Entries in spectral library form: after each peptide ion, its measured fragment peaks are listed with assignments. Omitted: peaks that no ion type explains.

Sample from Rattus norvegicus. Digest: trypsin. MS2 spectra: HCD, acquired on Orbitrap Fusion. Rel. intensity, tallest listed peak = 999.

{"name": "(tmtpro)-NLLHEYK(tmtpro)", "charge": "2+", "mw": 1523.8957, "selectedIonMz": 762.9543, "peak_list": [[305.215,795,"cleaved tag"],[364.235,62,"int LLH"],[380.193,106,"int LHE"],[391.263,149,"a1"],[419.258,999,"b1"],[451.320,905,"y1"],[504.347,378,"a2"],[532.342,923,"b2"],[614.384,506,"y2"],[617.430,194,"a3"],[645.426,808,"b3"],[725.414,96,"y3-H2O"],[743.426,366,"y3"],[754.491,235,"a4"],[782.486,507,"b4"],[880.486,430,"y4"],[883.529,60,"a5"],[911.527,258,"b5"],[993.570,118,"y5"],[1074.590,93,"b6"]]}
Probability: 0.99